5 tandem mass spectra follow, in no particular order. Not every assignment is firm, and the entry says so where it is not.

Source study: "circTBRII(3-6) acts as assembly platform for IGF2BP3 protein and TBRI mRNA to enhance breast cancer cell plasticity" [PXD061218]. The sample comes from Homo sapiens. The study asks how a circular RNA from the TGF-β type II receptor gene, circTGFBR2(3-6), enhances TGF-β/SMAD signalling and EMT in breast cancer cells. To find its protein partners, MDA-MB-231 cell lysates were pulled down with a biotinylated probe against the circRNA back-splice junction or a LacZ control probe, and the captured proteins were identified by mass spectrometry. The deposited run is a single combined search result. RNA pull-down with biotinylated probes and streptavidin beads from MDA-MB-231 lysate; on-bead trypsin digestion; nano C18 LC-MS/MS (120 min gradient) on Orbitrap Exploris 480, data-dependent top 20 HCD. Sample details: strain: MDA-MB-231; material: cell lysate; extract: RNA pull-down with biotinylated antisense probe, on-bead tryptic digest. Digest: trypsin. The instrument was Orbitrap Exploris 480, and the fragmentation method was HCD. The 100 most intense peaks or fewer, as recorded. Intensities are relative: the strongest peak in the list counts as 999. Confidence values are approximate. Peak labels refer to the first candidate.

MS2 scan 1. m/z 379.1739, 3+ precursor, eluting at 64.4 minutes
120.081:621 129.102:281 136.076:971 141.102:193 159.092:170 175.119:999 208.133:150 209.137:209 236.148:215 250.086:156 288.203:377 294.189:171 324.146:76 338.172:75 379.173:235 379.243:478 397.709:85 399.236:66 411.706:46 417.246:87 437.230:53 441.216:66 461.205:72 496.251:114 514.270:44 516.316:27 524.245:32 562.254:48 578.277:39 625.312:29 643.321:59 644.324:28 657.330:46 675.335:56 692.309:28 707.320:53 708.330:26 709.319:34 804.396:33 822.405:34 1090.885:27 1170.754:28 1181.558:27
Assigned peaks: none
Peptide: not identified

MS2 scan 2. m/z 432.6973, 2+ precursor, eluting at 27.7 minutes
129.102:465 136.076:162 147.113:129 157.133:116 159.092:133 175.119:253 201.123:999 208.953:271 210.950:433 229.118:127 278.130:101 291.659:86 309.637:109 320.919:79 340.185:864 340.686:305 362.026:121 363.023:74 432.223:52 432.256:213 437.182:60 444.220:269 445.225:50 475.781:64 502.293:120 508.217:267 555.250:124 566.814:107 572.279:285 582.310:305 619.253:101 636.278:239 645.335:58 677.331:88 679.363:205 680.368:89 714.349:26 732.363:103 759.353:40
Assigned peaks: 175.119: y1+ +R; 437.182: y3+ +M[Oxidation]D; 508.217: y4+ +A; 636.278: y5+ +Q; 229.118: b2+ +DL; 444.220: y4-CH4SO+; 572.279: y5-CH4SO+; 619.253: y5-NH3+; 309.637: y5-H2O++; 201.123: a2+; 445.225: y4-CH4SO+ 13C
Peptide: DLQAM[Oxidation]DR (80%)

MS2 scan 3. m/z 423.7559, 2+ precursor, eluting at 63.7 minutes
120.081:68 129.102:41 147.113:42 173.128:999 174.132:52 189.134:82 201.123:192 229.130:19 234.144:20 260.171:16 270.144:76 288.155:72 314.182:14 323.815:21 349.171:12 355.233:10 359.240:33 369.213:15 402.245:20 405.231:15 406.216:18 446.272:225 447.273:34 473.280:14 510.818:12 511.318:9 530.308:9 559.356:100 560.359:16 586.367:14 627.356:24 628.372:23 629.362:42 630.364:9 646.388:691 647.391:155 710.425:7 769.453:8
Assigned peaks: 446.272: y4+; 559.356: y5+ +L; 646.388: y6+ +S; 201.123: b2+ +SL; 288.155: b3+ +S; 628.372: y6-H2O+; 629.362: y6-NH3+; 270.144: b3-H2O+; 173.128: a2+; 174.132: a2+ 13C; 447.273: y4+ 13C; 560.359: y5+ 13C; 630.364: y6-NH3+ 13C; 647.391: y6+ 13C
Peptide: SLSLLASR (65%)

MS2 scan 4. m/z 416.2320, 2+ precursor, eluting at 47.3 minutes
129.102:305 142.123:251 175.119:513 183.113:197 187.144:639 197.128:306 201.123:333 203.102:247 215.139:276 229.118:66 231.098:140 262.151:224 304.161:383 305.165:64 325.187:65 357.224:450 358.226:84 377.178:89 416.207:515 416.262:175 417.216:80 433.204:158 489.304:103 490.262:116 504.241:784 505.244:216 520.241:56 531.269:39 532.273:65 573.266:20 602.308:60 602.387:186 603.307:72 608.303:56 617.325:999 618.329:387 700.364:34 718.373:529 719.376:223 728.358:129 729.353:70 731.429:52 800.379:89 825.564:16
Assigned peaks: 175.119: y1+ +R; 304.161: y2+ +E; 433.204: y3+ +E; 504.241: y4+ +A; 617.325: y5+ +I; 718.373: y6+ +T; 215.139: b2+ +LT; 700.364: y6-H2O+; 197.128: b2-H2O+; 187.144: a2+; 305.165: y2+ 13C; 505.244: y4+ 13C; 618.329: y5+ 13C; 719.376: y6+ 13C
Peptide: LTIAEER (98%)
PTMs: none
Error: -0.4 ppm
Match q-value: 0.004
Order taken from the database: none

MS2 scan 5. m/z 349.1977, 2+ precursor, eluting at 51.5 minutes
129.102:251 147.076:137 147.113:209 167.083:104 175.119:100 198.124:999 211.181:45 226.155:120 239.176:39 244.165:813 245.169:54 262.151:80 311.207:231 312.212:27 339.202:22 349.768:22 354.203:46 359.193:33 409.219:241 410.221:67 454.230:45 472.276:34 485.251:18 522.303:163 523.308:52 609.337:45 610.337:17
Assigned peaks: none
Peptide: none found